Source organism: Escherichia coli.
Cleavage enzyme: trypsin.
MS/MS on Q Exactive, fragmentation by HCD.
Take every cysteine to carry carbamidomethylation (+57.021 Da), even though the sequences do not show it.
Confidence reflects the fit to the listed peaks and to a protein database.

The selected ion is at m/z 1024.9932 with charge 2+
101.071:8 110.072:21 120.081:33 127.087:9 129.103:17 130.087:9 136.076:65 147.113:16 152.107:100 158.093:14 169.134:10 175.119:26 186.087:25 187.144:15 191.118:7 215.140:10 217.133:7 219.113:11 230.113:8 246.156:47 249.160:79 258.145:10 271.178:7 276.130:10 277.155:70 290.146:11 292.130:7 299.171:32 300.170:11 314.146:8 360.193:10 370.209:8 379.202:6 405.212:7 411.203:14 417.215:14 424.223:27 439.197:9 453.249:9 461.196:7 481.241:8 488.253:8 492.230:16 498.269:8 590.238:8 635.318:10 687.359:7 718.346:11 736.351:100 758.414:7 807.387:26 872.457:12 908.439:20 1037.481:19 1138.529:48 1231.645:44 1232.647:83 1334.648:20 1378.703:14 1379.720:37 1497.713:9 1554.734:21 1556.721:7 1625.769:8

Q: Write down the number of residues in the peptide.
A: 17 amino acid residues.

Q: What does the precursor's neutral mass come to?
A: 2047.972 Da = 2 × (m/z − 1.00728).

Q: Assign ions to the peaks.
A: y1 +K = 147.113; y4 +SEE = 492.230; y6 +PF = 736.351; y7 +A = 807.387; y8 +T = 908.439; y9 +E = 1037.481; y10 +T = 1138.529; y11 +K(+68.03) = 1334.648; y12 +Y = 1497.713; y13 +G = 1554.734; y14 +A = 1625.769; b2 +YI = 277.155; b3 +F = 424.223; y1-H2O = 129.103; y1-NH3 = 130.087; y2-H2O = 258.145; y6-H2O = 718.346; a2 = 249.160; int(FA-CO) = 191.118; int(FA) = 219.113; int(AGY) = 292.130; int(YK(+68.03)) = 360.193; int(GYK(+68.03)) = 417.215; int(FAGY) = 439.197; int(AGYK(+68.03)) = 488.253; imm F = 120.081; imm Y = 136.076

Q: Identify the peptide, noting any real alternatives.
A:
- YIFAGYK(+68.03)TETAPFSEEK (99%)